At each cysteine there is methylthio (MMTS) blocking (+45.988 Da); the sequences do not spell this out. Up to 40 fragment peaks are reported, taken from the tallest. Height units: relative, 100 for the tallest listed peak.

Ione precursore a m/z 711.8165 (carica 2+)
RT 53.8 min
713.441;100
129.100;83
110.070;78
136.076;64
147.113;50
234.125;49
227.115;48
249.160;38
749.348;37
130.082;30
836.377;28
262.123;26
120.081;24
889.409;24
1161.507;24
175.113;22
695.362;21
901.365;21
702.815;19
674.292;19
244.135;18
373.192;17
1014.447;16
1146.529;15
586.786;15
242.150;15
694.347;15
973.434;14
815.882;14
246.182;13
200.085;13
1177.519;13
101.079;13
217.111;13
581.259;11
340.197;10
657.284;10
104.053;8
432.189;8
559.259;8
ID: NFSTHSPFDENK
Confidence in the match: 90%
Also possible: -
Modifications: none
Mass error: -1.9 ppm
Bonds covered: 5 of 11
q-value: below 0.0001
Precursor neutral mass: 1421.618 Da
Ions assigned: 147.113 is y1, 749.348 is y6, 836.377 is y7, 973.434 is y8, 1161.507 is y10, 581.259 is y10(2+), 262.123 is b2, 674.292 is b6, 432.189 is b4-18, 234.125 is a2, 702.815 is prec-18(2+), 110.070 is imm. H, 120.081 is imm. F

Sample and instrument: Sample from Gallus gallus. Enzyme: trypsin. The instrument was Q Exactive.